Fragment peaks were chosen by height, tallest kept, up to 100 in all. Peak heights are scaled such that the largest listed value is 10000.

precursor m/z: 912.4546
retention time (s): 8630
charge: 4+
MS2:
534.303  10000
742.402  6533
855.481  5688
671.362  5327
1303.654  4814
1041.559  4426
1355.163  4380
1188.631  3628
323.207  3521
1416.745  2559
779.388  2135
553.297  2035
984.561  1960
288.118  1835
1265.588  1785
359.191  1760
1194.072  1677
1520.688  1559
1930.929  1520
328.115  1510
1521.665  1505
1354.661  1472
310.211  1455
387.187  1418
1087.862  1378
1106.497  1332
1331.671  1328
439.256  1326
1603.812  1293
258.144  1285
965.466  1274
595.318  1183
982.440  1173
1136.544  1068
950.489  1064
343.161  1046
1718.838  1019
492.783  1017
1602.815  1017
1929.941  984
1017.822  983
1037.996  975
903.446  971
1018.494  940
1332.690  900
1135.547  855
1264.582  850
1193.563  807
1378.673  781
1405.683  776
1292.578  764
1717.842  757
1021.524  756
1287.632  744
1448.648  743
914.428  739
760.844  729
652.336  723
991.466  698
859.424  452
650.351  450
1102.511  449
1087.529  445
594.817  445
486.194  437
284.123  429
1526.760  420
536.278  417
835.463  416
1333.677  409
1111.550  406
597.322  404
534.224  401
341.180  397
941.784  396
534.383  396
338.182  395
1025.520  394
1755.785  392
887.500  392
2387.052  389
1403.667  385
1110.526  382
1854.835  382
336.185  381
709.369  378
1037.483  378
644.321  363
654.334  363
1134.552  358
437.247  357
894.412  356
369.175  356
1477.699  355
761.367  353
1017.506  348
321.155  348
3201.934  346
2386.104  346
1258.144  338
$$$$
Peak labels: y2 +YR (338.182), y3 +V (437.247), y4 +P (534.303), y5 +H (671.362), y5²⁺ (336.185), y6 +A (742.402), y7 +L (855.481), y8 +W (1041.559), y9 +F (1188.631), y9²⁺ (594.817), y10 +D (1303.654), y10²⁺ (652.336), y11 +L (1416.745), y12 +W (1602.815), y19 (2386.104), y19²⁺ (1193.563), y22²⁺ +PPK (1354.661), y22³⁺ (903.446), y25³⁺ +VEN (1017.506), y27³⁺ +PI (1087.529), b3 +VTG (258.144), b4 +E (387.187), b6 +PI (597.322), b16 (1717.842), b16²⁺ (859.424), b18 +PD (1929.941), b18²⁺ (965.466), y2-NH3 (321.155), y5-NH3 (654.334), b4-H2O (369.175), a4 (359.191), int. GEP (284.123), int. TGE (288.118), int. PIV (310.211), int. PPK (323.207), int. PDD (328.115), int. VEN (343.161), int. EPIV (439.256), int. PIVEN (553.297), int. PIVENP (650.351), y27³⁺ M+1 (1087.862), y19²⁺ M+1 (1194.072), y22²⁺ M+1 (1355.163), y12 M+1 (1603.812), b16 M+1 (1718.838), b18 M+1 (1930.929)
Proposed sequence: VTGEPIVENPPKPETEPDDWLDFWLAHPVYR
Confidence: 0.99
PTMs: none
Formula: C170H244N40O50
Calculated mass: 3645.7780 Da
Mass error: +3.1 ppm
Intensity explained: 68%
Bond coverage: 18 of 30
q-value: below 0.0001
Protein's organism: Mytilus edulis
Order taken from the database: V1-G3, P5-I6, V7-N9, P10-K12, P13-E16, P17-D18, Y30-R31

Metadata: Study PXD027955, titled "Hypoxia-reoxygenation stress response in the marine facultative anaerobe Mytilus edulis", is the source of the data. Biological source: Mytilus edulis. Experimental condition: material: digestive gland mitochondria; extract: phosphoprotein enrichment; treatment: normoxic control. Proteolysis was carried out with trypsin. Data acquired on Q Exactive.